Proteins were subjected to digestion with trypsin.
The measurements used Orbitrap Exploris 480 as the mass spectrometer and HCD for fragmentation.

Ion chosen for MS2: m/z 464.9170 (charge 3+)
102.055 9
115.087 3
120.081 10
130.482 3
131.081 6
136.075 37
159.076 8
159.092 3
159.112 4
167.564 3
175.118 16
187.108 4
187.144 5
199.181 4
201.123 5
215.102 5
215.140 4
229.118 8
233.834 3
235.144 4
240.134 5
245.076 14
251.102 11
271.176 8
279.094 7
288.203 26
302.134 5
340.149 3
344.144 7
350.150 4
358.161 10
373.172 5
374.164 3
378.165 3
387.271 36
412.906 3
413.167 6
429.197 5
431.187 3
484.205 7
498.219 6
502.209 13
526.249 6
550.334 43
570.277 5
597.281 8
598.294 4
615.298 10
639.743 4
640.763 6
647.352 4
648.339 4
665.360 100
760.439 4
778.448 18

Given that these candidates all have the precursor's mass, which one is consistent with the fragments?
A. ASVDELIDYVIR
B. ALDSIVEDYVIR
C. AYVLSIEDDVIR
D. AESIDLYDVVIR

(A)
Matched b and y ion counts: 10 for A, 5 for B, 3 for C and 3 for D.

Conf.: 99%
Assignments:
- y1, 175.118
- y2, 288.203
- y3, 387.271
- y4, 550.334
- y5, 665.360
- y6, 778.448
- b2, 159.076
- b4, 373.172
- b5, 502.209
- b6, 615.298
- y2-NH3, 271.176
- y5-H2O, 647.352
- y5-NH3, 648.339
- y6-H2O, 760.439
- b3-H2O, 240.134
- b5-H2O, 484.205
- b6-H2O, 597.281
- a2, 131.081
- int. SV-CO, 159.112
- int. SV, 187.108
- int. ID-CO, 201.123
- int. VD, 215.102
- int. ID, 229.118
- int. DE, 245.076
- int. SVD, 302.134
- int. DEL-H2O, 340.149
- int. VDE, 344.144
- int. DEL, 358.161
- int. DYV, 378.165
- immonium E, 102.055
- immonium Y, 136.075